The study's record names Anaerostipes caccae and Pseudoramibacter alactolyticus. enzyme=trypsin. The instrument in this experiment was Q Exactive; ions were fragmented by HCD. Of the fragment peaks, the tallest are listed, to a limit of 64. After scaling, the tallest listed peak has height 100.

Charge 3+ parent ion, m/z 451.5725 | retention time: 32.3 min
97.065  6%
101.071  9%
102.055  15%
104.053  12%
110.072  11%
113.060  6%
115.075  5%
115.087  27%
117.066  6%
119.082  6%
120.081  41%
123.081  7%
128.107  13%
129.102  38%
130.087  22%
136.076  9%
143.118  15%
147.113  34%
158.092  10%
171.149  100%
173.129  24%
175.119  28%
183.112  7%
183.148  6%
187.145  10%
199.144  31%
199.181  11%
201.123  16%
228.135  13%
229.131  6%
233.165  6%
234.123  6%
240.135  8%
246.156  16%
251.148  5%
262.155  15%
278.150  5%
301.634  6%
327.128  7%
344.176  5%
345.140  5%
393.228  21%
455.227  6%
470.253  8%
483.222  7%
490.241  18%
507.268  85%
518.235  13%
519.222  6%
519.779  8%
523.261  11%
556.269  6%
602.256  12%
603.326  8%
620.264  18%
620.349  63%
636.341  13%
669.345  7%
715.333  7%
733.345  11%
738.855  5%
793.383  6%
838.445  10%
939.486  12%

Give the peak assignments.
175.12 = y1 +R, 246.16 = y2 +A, 393.23 = y3 +F, 507.27 = y4 +N, 620.35 = y5 +L, 603.33 = y11(2+), 519.22 = b5, 620.26 = b6 +T, 733.35 = b7 +I, 158.09 = y1-NH3, 229.13 = y2-NH3, 490.24 = y4-NH3, 455.23 = b5-CH4SO, 556.27 = b6-CH4SO, 602.26 = b6-H2O, 301.63 = b6-H2O(2+), 715.33 = b7-H2O, 345.14 = int. DGAT, 104.05 = immonium M, 120.08 = immonium F

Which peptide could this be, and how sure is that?
M[Oxidation]KDGATILNFAR
Posterior probability: 99%